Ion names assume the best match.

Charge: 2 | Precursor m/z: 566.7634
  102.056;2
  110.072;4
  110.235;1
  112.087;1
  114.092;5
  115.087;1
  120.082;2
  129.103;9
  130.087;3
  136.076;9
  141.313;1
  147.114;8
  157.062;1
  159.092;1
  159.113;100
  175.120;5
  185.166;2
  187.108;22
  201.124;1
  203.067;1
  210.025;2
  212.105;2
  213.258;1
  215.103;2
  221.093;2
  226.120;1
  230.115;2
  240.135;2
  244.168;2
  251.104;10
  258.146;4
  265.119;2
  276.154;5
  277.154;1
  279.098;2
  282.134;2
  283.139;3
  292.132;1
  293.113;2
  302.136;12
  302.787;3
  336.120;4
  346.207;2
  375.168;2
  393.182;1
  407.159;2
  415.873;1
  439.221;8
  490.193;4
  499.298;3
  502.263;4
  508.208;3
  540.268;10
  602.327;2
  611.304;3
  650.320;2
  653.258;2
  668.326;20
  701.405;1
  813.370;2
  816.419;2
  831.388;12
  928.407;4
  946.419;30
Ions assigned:
ion	m/z
y1 +K	147.11
y2 +E	276.15
y3 +Y	439.22
y4 +T	540.27
y5 +A	611.30
y6 +G	668.33
y7 +Y	831.39
y8 +D	946.42
b2 +SV	187.11
b3 +D	302.14
y1-H2O	129.10
y1-NH3	130.09
y2-H2O	258.15
y6-H2O	650.32
y8-H2O	928.41
a2	159.11
int. GAT-H2O	212.11
int. VD	215.10
int. YG	221.09
int. GAT	230.12
int. DY-CO	251.10
int. TY	265.12
int. DY	279.10
int. YGA	292.13
int. YE	293.11
int. DYG	336.12
int. DYGA	407.16
imm E	102.06
imm Y	136.08
Suggested sequence: SVDYGATYEK (99%)
Modified residues: none
Formula: C50H73N11O19
Calculated mass: 1131.5084 Da
Matched intensity: 80%
Neutral mass: 1131.512 Da
Residues the ladder does not order: S1-V2

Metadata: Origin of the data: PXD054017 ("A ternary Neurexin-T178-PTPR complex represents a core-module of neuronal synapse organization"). The study covers Mus musculus and Rattus norvegicus. Digestion enzyme: trypsin. These are HCD spectra.